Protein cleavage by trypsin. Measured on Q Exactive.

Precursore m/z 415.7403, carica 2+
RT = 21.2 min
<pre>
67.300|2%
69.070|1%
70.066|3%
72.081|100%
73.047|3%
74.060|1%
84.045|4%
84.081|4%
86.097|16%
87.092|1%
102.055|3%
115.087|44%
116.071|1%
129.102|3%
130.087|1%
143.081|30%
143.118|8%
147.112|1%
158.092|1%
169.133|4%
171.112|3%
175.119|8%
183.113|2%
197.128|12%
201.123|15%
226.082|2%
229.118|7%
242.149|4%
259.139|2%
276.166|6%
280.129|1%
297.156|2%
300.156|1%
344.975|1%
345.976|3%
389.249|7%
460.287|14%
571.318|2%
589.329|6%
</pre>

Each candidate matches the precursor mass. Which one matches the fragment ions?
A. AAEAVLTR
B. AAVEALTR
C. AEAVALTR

It is B, AAVEALTR. Matching b and y ions: 4 for A, 7 for B and 4 for C.

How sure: 99%
Peak annotations: 175.119 is y1, 276.166 is y2, 389.249 is y3, 460.287 is y4, 589.329 is y5, 143.081 is b2, 242.149 is b3, 158.092 is y1-NH3, 259.139 is y2-NH3, 571.318 is y5-H2O, 115.087 is a2, 143.118 is AV-CO internal, 171.112 is AV internal, 201.123 is VE-CO internal, 229.118 is VE internal, 300.156 is AVE internal, 72.081 is Imm-V, 74.060 is Imm-T, 84.045 is Imm-E-H2O, 86.097 is Imm-L/I, 102.055 is Imm-E